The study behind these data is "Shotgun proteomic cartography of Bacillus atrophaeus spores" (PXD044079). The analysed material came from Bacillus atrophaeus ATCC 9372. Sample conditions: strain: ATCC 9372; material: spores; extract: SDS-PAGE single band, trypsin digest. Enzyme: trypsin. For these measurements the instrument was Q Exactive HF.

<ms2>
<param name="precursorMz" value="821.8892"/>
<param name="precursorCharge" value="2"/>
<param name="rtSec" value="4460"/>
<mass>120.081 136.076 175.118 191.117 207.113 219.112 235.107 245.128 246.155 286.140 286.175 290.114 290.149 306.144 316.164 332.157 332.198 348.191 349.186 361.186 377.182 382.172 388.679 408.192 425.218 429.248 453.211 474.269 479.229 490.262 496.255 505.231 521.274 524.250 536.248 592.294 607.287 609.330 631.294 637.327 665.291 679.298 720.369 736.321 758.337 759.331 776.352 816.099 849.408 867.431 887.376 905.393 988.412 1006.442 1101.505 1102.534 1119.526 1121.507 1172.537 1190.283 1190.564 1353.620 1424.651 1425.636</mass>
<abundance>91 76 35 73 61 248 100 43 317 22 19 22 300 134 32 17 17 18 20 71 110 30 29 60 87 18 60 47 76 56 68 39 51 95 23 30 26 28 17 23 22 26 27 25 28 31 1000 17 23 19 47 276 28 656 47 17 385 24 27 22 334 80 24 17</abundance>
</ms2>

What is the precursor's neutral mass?
Take the m/z, subtract 1.00728, multiply what remains by 2, and you get 1641.764 Da.

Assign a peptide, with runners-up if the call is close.
FAAYALTEPSSGSDAR
Confidence: 0.99

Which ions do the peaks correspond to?
| m/z | ion |
|---|---|
| 120.081 | immonium F |
| 136.076 | immonium Y |
| 175.118 | y1+ |
| 191.117 | a2+ |
| 207.113 | internal AY-CO |
| 219.112 | b2+ |
| 235.107 | internal AY |
| 246.155 | y2+ |
| 286.175 | internal ALT |
| 290.149 | b3+ |
| 306.144 | internal AAY |
| 348.191 | internal YAL |
| 361.186 | y3+ |
| 377.182 | internal AAYA |
| 388.679 | y8++ |
| 425.218 | a4+ |
| 453.211 | b4+ |
| 496.255 | a5+ |
| 505.231 | y5+ |
| 524.250 | b5+ |
| 637.327 | b6+ |
| 679.298 | y7+ |
| 720.369 | b7-H2O+ |
| 758.337 | y8-H2O+ |
| 759.331 | y8-NH3+ |
| 776.352 | y8+ |
| 849.408 | b8-H2O+ |
| 867.431 | b8+ |
| 887.376 | y9-H2O+ |
| 905.393 | y9+ |
| 1006.442 | y10+ |
| 1101.505 | y11-H2O+ |
| 1119.526 | y11+ |
| 1190.564 | y12+ |
| 1353.620 | y13+ |
| 1424.651 | y14+ |